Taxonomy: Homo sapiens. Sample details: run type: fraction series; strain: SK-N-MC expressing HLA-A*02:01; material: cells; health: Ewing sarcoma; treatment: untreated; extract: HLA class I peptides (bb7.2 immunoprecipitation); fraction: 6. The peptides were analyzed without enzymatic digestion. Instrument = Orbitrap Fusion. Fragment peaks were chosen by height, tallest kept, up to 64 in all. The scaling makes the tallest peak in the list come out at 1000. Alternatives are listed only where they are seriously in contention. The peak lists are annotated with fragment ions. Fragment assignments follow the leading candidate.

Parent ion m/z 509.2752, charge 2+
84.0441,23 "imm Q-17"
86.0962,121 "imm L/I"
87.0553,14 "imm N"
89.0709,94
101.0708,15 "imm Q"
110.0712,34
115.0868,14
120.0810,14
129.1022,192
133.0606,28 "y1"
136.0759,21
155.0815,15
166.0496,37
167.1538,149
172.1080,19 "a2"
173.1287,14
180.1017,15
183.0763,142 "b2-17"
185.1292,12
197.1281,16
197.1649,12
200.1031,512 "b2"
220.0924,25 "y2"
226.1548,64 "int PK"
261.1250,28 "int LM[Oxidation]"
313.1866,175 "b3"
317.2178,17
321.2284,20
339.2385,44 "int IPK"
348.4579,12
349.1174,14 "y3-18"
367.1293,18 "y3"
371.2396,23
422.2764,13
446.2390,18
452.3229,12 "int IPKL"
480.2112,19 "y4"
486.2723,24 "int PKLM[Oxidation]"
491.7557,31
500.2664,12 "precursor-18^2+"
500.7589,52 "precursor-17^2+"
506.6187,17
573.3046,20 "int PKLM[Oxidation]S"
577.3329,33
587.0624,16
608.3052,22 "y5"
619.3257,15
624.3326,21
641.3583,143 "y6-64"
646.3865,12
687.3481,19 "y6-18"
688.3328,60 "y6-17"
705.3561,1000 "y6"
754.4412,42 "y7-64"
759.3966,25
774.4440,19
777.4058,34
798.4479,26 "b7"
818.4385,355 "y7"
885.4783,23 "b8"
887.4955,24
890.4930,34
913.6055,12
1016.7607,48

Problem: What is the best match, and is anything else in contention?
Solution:
* AQIPKLM[Oxidation]SN	99%
Likely also present: KLAEPYGKI (2+, m/z 509.80): y3 317.2178, y5 577.3329, b7 759.3966, b8 887.4955, y8 890.4930